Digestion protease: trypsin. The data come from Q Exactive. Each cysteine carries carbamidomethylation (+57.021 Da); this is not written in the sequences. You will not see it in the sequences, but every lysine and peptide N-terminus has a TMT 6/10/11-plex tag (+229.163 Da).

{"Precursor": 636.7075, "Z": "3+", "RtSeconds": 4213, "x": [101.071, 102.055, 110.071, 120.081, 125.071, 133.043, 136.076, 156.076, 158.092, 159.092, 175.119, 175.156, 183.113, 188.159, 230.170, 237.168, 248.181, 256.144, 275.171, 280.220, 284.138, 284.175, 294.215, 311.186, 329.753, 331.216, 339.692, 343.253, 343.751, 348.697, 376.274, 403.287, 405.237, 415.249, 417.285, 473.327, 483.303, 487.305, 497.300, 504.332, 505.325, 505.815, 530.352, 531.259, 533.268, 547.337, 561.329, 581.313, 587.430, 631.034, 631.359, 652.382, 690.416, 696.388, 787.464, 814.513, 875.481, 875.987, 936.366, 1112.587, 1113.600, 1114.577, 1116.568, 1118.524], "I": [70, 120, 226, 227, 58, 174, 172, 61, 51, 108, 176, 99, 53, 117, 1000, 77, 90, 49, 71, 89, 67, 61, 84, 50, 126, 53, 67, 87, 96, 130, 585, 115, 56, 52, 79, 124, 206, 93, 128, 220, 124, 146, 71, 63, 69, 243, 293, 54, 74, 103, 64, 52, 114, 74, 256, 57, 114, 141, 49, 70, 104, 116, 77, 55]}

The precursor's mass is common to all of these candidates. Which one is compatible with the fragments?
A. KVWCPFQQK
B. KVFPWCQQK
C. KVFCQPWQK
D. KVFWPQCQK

Answer: C
b and y ion matches: 5 for A, 6 for B, 10 for C and 6 for D.

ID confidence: high, 99%
Ions assigned: 376.274 [y1 +K] | 504.332 [y2 +Q] | 690.416 [y3 +W] | 787.464 [y4 +P] | 587.430 [b1 +K] | 294.215 [b1(2+)] | 343.751 [b2(2+) +V] | 417.285 [b3(2+) +F] | 497.300 [b4(2+) +C] | 561.329 [b5(2+) +Q] | 487.305 [y2-17] | 631.034 [precursor-17(3+)] | 101.071 [Imm-Q] | 120.081 [Imm-F] | 133.043 [Imm-C(cam)] | 159.092 [Imm-W] | 230.170 [whole tag]